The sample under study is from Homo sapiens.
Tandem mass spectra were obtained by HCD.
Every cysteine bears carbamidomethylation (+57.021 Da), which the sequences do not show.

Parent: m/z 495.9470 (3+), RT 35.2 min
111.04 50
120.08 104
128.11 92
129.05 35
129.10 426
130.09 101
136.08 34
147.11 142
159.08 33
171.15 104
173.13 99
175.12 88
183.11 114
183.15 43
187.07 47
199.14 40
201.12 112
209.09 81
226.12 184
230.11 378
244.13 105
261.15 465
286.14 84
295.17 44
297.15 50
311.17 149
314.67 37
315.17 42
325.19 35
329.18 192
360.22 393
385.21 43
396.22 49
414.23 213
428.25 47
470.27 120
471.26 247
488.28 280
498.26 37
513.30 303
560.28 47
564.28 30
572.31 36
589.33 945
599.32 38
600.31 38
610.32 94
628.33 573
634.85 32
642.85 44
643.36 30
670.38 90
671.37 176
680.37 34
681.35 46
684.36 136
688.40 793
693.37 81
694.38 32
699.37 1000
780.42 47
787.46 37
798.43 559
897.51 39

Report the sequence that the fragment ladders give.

From precursor m/z 495.9470 and charge 3+, the neutral mass comes to 1484.819 Da.

In the y series, reading runs from the C-terminus and begins at water plus a proton (19.018):
y1 147.11: +128.09 = K
y2 261.15: +114.04 = N
y3 360.22: +99.07 = V
y4 488.28: +128.06 = Q
y5 589.33: +101.05 = T
y6 688.40: +99.07 = V
y7 787.46: +99.06 = V
From the final y ion to the whole peptide (MH+): 698.37 = a gap that this step does not resolve

The b ladder begins at 1.007 (a proton) and is read from the N-terminus:
b? 315.17: +314.16 = a gap that fits K + W (order open)
b? 414.23: +99.06 = V
b? 513.30: +99.07 = V
b? 628.33: +115.03 = D
b? 699.37: +71.04 = A
b? 798.43: +99.06 = V
b? 897.51: +99.08 = V

Reading, N- to C-terminus: <gap 314.16>VVDAVVTQVNK (unresolved stretches are given as masses).

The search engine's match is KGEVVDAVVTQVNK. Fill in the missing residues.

- KGE: calculated 314.159, observed 314.16
The whole peptide comes to 1484.820 Da, against 1484.819 measured.

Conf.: almost certain, 99%
Peak annotations:
699.37 b7
589.33 y5
688.40 y6
628.33 b6
798.43 b8
261.15 y2
129.10 y1-H2O
360.22 y3
230.11 int TQ
513.30 b5
488.28 y4
471.26 y4-NH3
414.23 b4
329.18 int VTQ
671.37 y6-NH3
311.17 int VTQ-H2O
147.11 y1
470.27 y4-H2O
183.11 int VT-H2O
201.12 int VT
244.13 y2-NH3
171.15 int VV-CO
130.09 y1-NH3
173.13 int VT-CO
610.32 b6-H2O
670.38 y6-H2O
286.14 int GEV
297.15 b3-H2O
396.22 b4-H2O
428.25 int VVTQ
780.42 b8-H2O
187.07 int GE
681.35 b7-H2O
295.17 y5²⁺
385.21 int GEVV
315.17 b3
199.14 int VV
897.51 b9
787.46 y7
314.67 b6²⁺
159.08 int GE-CO